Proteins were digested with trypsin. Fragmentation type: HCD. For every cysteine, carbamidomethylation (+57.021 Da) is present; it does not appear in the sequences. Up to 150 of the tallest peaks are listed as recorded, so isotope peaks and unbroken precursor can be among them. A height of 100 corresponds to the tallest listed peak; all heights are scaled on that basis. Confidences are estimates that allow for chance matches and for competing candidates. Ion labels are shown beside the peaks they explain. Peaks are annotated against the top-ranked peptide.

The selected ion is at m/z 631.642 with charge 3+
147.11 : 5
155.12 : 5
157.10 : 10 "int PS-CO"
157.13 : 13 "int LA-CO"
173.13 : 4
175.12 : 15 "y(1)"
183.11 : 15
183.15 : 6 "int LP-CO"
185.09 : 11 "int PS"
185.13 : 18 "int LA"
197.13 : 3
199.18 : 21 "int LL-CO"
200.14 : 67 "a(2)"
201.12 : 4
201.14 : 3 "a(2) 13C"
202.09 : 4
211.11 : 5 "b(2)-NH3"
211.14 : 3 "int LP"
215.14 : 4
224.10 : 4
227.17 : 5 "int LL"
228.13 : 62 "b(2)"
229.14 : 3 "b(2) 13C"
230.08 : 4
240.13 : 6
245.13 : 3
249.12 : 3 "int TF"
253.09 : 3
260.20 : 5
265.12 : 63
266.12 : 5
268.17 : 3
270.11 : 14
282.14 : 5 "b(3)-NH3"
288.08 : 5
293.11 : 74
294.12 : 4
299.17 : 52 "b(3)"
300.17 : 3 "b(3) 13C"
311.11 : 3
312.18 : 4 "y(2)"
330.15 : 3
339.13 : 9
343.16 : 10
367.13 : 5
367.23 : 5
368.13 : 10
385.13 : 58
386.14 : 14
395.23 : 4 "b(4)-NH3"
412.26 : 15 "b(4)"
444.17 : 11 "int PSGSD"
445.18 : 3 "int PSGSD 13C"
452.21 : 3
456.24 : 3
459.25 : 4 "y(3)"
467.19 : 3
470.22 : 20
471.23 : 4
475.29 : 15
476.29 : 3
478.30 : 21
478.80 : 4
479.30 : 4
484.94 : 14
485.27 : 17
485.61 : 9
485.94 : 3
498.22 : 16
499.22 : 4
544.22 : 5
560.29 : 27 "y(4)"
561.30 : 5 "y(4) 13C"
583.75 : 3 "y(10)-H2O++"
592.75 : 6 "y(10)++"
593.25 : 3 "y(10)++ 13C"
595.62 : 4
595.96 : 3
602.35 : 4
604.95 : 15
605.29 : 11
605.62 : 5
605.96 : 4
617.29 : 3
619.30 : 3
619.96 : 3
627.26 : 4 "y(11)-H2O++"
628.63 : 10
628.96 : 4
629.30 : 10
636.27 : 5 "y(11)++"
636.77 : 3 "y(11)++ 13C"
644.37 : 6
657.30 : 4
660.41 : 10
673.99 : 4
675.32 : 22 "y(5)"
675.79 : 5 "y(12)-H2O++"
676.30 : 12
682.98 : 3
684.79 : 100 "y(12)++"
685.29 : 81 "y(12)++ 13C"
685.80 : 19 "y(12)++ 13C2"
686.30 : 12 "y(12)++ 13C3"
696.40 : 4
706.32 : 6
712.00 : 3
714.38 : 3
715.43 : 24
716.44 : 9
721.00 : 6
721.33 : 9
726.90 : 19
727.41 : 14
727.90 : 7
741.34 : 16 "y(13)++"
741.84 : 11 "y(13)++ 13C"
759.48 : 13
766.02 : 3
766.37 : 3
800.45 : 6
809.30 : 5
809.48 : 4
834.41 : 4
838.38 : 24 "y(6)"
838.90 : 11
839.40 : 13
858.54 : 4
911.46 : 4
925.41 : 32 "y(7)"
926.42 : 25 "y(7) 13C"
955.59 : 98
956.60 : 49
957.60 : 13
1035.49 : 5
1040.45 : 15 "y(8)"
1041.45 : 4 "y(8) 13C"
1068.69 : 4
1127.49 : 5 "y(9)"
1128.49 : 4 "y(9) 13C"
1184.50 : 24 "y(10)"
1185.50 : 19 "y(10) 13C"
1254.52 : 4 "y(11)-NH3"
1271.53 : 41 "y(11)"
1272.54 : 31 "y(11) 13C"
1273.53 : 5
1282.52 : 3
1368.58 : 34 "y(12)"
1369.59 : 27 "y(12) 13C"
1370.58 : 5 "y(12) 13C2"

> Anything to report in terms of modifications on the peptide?
The answer is no.

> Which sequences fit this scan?
NLALLPSGSDSYDTFHR (near certain)

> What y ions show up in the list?
y1, y2, y3, y4, y5, y6, y7, y8, y9, y10, y11, y12 and y13.

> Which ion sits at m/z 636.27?
m/z 636.27 is y(11)++: the last 11 residues (SGSDSYDTFHR), charge 2+.

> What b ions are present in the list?
b2, b3 and b4.

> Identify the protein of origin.
Small ribosomal subunit protein bS18 (rpsR, Q6MPB8, Bdellovibrio bacteriovorus), residues 62 to 78.